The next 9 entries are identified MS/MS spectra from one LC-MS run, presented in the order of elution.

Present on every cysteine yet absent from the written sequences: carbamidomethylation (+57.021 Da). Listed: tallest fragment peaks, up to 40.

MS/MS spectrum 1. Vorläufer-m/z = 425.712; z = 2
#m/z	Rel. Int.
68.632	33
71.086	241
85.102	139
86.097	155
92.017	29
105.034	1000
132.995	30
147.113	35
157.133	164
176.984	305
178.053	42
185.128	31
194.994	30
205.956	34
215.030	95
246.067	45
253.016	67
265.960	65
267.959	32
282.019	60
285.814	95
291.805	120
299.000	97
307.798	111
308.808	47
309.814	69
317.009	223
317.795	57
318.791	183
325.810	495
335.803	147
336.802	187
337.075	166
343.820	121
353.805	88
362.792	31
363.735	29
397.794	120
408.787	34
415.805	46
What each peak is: 157.133 = a2, 86.097 = L/I immonium, 147.113 = y1, 185.128 = b2
Top hit: ALQEMMK
Confidence: 85%
Competing matches: none close
Modifications: none | Calculated monoisotopic mass: 849.4088 Da | Matched intensity: 8% | Observed mass: 849.409 Da

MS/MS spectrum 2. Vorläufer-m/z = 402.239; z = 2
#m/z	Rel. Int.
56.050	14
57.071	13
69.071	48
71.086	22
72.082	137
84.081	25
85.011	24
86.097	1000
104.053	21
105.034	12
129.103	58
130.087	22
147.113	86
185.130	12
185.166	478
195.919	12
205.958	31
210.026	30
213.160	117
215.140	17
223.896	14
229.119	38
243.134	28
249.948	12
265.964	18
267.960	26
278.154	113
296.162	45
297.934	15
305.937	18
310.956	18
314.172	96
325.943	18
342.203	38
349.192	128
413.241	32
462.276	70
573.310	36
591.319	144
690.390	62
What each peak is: 86.097 = L/I immonium, 185.166 = a2, 591.319 = y5, 72.082 = V immonium, 349.192 = y3, 213.160 = b2, 278.154 = y2, 314.172 = internal EIA, 147.113 = y1, 462.276 = y4, 690.390 = y6, 129.103 = y1-H2O, 296.162 = y5^2, 342.203 = b3, 229.119 = internal VE, 573.310 = y5-H2O, 413.241 = internal VEIA, 243.134 = internal EI, 84.081 = K-NH3 immonium, 130.087 = y1-NH3, 104.053 = M immonium, 215.140 = internal EI-CO, 185.130 = internal IA
Top hit: IVEIAMK
Confidence: 99%
Competing matches: none close
Modifications: none | Calculated monoisotopic mass: 802.4623 Da | Matched intensity: 89% | Observed mass: 802.463 Da

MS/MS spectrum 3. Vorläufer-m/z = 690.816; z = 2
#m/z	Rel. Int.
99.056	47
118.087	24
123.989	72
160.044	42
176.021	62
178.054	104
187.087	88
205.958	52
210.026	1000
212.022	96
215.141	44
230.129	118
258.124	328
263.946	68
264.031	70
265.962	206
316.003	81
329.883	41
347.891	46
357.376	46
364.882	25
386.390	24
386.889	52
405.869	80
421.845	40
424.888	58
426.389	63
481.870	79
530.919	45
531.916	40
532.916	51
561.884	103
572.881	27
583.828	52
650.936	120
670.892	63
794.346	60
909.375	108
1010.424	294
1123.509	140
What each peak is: 258.124 = b2, 1010.424 = y10, 1123.509 = y11, 230.129 = a2, 909.375 = y9, 794.346 = y8
Top hit: AWITDCGQSSGAK
Confidence: 90%
Competing matches: none close
Modifications: only the fixed ones | Calculated monoisotopic mass: 1379.6140 Da | Matched intensity: 25% | Observed mass: 1379.617 Da

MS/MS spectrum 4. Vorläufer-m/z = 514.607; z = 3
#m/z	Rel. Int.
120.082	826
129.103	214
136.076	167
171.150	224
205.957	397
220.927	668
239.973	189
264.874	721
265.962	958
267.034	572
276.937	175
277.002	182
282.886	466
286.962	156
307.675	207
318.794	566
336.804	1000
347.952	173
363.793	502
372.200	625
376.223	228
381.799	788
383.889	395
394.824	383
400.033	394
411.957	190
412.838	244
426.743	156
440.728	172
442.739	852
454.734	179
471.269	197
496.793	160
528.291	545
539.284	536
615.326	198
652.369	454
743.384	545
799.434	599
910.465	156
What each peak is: 120.082 = F immonium, 372.200 = b3, 799.434 = y6, 528.291 = b5, 743.384 = b7, 539.284 = y4, 652.369 = y5, 376.223 = y3, 129.103 = y1-H2O, 615.326 = b6, 471.269 = b4, 136.076 = Y immonium, 910.465 = y7-NH3
Top hit: RTNVGSQFLYTQK
Confidence: 99%
Competing matches: none close
Modifications: none | Calculated monoisotopic mass: 1540.7998 Da | Matched intensity: 32% | Observed mass: 1540.799 Da

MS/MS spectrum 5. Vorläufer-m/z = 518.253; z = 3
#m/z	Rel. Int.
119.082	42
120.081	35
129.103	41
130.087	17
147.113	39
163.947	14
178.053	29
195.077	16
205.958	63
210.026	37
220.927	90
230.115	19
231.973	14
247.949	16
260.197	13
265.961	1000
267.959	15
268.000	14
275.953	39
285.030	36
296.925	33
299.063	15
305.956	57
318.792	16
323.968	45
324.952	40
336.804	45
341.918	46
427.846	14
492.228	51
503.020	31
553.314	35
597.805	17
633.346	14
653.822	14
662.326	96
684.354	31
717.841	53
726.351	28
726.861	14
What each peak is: 662.326 = y10^2, 717.841 = y11-NH3^2, 129.103 = y1-H2O, 147.113 = y1, 120.081 = F immonium, 726.351 = y11^2, 230.115 = b2, 130.087 = y1-NH3, 597.805 = y9^2, 653.822 = y10-NH3^2, 633.346 = y5, 260.197 = y2
Top hit: TQEEREFNMQLK
Confidence: 90%
Competing matches: none close
Modifications: none | Calculated monoisotopic mass: 1551.7351 Da | Matched intensity: 17% | Observed mass: 1551.737 Da

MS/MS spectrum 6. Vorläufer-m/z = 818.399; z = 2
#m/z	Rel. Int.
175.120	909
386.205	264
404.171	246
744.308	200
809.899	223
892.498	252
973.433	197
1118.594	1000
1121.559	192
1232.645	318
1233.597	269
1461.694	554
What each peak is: 1118.594 = y9, 175.120 = y1, 1461.694 = b12, 1232.645 = y10, 1233.597 = b10, 386.205 = y3-NH3, 892.498 = y7, 404.171 = b3, 809.899 = parent-NH3^2, 744.308 = b6, 973.433 = b8
Top hit: SCRNPETQLFVER
Confidence: 90%
Competing matches: none close
Modifications: only the fixed ones | Calculated monoisotopic mass: 1634.7835 Da | Matched intensity: 96% | Observed mass: 1634.783 Da

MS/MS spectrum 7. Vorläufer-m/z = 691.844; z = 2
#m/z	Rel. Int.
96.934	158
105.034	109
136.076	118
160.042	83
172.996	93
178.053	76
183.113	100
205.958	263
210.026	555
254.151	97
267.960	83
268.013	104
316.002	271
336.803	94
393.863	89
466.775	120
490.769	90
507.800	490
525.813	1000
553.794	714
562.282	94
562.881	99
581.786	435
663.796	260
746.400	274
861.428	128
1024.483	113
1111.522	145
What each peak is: 746.400 = y7, 1111.522 = y10, 861.428 = y8, 136.076 = Y immonium, 1024.483 = y9, 183.113 = b2-H2O, 254.151 = b3-H2O, 562.282 = y5
Top hit: LSASYDALETANK
Confidence: 90%
Competing matches: none close
Modifications: none | Calculated monoisotopic mass: 1381.6725 Da | Matched intensity: 17% | Observed mass: 1381.673 Da

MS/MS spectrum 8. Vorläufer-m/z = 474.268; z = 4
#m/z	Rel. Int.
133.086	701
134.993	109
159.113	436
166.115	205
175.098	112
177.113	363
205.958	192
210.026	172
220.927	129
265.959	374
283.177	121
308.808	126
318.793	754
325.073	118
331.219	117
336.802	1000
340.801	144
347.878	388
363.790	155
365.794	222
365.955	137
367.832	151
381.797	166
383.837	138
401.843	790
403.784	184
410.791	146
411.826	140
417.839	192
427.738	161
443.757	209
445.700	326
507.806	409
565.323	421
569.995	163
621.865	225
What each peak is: 159.113 = a2, 565.323 = y9^2, 507.806 = y8^2, 621.865 = y10^2, 443.757 = y7^2, 166.115 = y2^2, 569.995 = y14^3, 331.219 = y2
Top hit: SVHQTVLDKLEVVDRR
Confidence: 90%
Competing matches: none close
Modifications: none | Calculated monoisotopic mass: 1893.0432 Da | Matched intensity: 22% | Observed mass: 1893.043 Da

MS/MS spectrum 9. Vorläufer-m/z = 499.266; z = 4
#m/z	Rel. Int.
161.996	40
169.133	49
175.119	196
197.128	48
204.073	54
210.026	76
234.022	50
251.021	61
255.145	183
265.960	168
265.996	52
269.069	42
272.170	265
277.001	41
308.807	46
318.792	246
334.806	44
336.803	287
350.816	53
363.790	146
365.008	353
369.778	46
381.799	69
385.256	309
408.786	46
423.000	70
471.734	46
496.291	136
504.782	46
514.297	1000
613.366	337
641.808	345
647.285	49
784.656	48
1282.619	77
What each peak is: 514.297 = y4, 641.808 = b11^2, 613.366 = y5, 385.256 = y3, 272.170 = y2, 175.119 = y1, 255.145 = y2-NH3, 496.291 = y4-H2O, 1282.619 = b11, 169.133 = internal PV-CO, 647.285 = internal PVGFMD, 197.128 = internal PV
Top hit: KDTKYPVGFMDVVEIPR
Confidence: 90%
Competing matches: none close
Modifications: none | Calculated monoisotopic mass: 1993.0343 Da | Matched intensity: 58% | Observed mass: 1993.035 Da

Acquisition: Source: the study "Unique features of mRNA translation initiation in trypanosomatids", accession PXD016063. The study covers Leishmania tarentolae and Trypanosoma cruzi strain CL Brener. The study determines the cryo-EM structure of the 43S pre-initiation complex from Trypanosoma cruzi and compares features with mammals. Mass spectrometry identified the protein composition of purified initiation complexes, including a kinetoplastid-specific DDX60-like helicase. Proteins were digested with trypsin. Spectrometer: Q Exactive.